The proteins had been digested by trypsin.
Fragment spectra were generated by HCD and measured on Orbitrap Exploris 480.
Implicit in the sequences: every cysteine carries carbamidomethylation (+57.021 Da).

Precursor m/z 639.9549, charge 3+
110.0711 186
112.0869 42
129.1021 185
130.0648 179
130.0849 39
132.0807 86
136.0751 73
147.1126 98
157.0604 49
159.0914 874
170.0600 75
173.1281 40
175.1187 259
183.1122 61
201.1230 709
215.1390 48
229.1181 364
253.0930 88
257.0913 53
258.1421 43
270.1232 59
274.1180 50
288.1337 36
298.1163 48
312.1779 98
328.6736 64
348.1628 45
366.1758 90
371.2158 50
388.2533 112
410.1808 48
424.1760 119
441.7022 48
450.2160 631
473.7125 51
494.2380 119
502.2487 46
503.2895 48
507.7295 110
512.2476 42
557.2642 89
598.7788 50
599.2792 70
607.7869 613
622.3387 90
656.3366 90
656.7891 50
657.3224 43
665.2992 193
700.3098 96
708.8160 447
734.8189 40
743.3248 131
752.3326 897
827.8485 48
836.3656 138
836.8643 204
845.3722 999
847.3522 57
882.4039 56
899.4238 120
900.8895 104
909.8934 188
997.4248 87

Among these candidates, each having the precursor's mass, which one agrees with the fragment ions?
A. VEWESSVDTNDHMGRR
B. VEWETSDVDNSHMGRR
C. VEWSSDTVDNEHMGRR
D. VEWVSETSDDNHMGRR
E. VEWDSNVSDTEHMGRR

C, sequence VEWSSDTVDNEHMGRR.

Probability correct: 99%
Identified fragments: y14++ at 845.3722; y13++ at 752.3326; imm(W) at 159.0914; a2 at 201.1230; y7++ at 450.2160; y10++ at 607.7869; y12++ at 708.8160; b2 at 229.1181; y1 at 175.1187; y14-NH3++ at 836.8643; y11++ at 665.2992; y15++ at 909.8934; imm(H) at 110.0711; y14-H2O++ at 836.3656; y13-H2O++ at 743.3248; y7 at 899.4238; y8++ at 507.7295; y15-H2O++ at 900.8895; y12-NH3++ at 700.3098; y5 at 656.3366; y9++ at 557.2642; y8-NH3 at 997.4248; y10-NH3++ at 599.2792; y5++ at 328.6736; y7-NH3 at 882.4039; y3-NH3 at 371.2158; y10-H2O++ at 598.7788; y11-NH3++ at 656.7891; int WS at 274.1180; y7-NH3++ at 441.7022; imm(R-NH3) at 112.0869